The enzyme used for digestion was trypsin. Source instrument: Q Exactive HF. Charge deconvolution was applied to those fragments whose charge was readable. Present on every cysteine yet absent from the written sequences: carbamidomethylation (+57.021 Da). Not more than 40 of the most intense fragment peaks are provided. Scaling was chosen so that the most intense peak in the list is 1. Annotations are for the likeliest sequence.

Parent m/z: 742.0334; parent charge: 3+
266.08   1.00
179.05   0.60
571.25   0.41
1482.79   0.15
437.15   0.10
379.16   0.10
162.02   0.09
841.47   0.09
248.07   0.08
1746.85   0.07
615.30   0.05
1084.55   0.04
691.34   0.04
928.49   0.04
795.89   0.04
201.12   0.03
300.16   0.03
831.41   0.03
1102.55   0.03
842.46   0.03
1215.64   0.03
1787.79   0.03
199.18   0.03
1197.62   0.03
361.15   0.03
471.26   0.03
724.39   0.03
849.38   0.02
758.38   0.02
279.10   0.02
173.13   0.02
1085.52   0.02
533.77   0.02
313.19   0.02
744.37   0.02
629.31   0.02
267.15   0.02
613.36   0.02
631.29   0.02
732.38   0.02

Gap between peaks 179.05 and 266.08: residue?
Peak-to-peak difference 87.03; matches serine (S), residue mass 87.03.

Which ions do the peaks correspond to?
y1 = 179.05, y2 = 266.08, y3 = 379.16, y7 = 691.34, b5 = 613.36, b7 = 841.47, b8 = 928.49, b10 = 1102.55, b11 = 1215.64, b15++ = 795.89, b17 = 1746.85, y2-H2O = 248.07, y3-H2O = 361.15, y8-H2O = 744.37, y9-H2O = 831.41, b6-H2O = 724.39, b10-H2O = 1084.55, b10-NH3 = 1085.52, b11-H2O = 1197.62, b14-H2O++ = 758.38, a2 = 199.18, int SL-CO = 173.13, int SL = 201.12, int GVGV = 313.19

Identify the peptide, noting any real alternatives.
ILKEEEVSSSLCSAGVGVISC - very high

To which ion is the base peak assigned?
m/z: 266.08 | Ion: y2 | Description: the last 2 residues (SC), charge 1+